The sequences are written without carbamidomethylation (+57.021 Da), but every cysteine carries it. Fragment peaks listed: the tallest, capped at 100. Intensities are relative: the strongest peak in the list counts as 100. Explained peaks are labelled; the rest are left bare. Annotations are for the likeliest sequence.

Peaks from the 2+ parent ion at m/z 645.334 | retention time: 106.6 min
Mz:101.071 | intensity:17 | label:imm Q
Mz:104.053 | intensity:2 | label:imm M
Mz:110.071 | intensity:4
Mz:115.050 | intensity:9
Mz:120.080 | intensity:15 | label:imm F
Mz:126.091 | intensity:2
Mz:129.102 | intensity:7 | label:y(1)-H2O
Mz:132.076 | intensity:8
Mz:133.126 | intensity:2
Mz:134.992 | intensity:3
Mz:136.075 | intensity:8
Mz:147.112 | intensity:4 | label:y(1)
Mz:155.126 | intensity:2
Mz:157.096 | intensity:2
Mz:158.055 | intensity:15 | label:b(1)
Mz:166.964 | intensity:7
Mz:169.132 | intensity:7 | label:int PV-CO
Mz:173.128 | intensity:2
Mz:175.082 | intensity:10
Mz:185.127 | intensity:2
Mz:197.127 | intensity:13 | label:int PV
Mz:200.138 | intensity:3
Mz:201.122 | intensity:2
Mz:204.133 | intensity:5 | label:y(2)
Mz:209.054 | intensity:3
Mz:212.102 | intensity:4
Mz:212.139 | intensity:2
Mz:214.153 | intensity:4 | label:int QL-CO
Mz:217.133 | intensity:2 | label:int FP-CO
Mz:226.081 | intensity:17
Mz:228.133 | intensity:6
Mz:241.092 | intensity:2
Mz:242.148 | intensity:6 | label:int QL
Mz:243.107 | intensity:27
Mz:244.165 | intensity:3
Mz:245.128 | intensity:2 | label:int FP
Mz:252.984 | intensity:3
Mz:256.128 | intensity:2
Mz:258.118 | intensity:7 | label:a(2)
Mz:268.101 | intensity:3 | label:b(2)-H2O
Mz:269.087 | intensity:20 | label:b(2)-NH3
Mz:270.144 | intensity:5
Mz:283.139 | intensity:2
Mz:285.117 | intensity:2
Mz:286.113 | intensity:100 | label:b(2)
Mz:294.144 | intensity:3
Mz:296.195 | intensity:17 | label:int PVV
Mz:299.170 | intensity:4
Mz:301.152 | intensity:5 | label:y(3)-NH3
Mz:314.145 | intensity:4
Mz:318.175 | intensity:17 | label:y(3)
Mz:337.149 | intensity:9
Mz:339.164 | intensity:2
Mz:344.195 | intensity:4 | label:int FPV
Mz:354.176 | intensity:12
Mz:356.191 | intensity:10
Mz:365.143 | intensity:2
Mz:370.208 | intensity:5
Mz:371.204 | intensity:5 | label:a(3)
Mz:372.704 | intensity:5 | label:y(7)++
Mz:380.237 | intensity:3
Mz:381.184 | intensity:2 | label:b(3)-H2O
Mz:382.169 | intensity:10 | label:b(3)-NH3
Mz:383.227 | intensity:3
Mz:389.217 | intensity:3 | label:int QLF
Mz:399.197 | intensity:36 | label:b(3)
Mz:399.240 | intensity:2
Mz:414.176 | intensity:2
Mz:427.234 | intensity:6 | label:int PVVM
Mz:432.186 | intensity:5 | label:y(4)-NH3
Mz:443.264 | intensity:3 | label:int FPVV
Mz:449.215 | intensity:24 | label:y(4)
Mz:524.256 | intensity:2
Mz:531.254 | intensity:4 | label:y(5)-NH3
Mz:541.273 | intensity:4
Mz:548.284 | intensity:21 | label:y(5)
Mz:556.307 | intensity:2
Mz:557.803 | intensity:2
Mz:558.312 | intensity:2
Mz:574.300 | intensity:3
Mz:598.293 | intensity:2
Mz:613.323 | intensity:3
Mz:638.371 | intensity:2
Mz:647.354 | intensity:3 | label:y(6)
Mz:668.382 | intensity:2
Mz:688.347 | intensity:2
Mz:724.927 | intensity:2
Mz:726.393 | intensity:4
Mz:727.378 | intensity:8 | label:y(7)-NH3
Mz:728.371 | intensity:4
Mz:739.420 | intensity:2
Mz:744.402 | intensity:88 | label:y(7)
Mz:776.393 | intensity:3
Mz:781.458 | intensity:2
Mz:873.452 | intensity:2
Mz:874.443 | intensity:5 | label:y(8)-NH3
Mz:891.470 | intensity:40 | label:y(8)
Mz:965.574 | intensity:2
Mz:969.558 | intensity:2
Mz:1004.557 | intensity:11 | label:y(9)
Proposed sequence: [+43.0058]-NQLFPVVMNGK
Estimated confidence: 99%
Formula: C57H92N16O16S
Calculated monoisotopic mass: 1288.6598 Da
Protein match: DNA (cytosine-5)-methyltransferase 3B (DNMT3B, Q9UBC3)
Precursor neutral mass: 1288.653 Da
Order not shown by the fragments: none

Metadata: The sample comes from Homo sapiens. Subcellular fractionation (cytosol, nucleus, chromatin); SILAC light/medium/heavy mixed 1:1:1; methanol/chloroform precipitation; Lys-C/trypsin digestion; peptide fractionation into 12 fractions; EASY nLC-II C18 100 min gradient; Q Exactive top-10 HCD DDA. Experimental condition: material: cultured cells; method: SILAC triplex (light, medium, heavy), Q Exactive HCD DDA; mixed cell types: embryonic stem cells, embryonic stem cell-derived MSC, bone marrow-derived MSC; extract: chromatin-bound protein fraction; fraction: 11. Enzyme: trypsin. The method of fragmentation was HCD.